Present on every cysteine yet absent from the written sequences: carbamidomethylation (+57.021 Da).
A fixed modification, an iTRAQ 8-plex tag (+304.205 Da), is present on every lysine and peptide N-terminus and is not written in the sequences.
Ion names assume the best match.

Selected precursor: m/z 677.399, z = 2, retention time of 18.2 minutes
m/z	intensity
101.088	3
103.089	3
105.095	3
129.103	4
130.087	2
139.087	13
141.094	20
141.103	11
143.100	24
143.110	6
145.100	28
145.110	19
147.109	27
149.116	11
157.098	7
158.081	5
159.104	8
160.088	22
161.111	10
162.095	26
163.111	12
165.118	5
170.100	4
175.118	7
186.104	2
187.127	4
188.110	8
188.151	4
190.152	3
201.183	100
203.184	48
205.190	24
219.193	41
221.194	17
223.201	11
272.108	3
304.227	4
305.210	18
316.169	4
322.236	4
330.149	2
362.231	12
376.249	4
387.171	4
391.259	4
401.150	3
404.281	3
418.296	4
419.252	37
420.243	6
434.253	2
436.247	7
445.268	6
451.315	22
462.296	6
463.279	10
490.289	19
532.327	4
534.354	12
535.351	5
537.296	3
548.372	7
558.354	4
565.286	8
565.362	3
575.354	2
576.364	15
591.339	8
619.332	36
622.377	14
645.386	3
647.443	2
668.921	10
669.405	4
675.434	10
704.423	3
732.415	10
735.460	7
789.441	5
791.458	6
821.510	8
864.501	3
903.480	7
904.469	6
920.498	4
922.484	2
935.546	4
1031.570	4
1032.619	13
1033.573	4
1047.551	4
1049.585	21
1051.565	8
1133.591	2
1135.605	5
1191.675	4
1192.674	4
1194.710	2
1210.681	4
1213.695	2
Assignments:
  451.32 y1
  565.36 y2
  622.38 y3
  735.46 y4
  864.50 y5
  935.55 y6
  419.25 b1
  490.29 b2
  619.33 b3
  732.42 b4
  789.44 b5
  903.48 b6
  391.26 a1
  462.30 a2
  591.34 a3
  704.42 a4
  305.21 tag ion
ID: NAEIGNK
Estimated probability: 0.99
PTMs: only the fixed ones | Molecular formula: C44[13C]14H100N16[15N]2O18 | Intensity explained: 20% | Neutral mass: 1352.783 Da | Residues whose order the peaks leave open: none

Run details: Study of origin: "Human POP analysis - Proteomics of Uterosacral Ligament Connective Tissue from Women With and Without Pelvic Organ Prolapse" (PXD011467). Organism of origin: Homo sapiens. Recorded for this sample: material: uterosacral ligament connective tissue. The peptides come from proteins digested with trypsin. The instrument used was Q Exactive.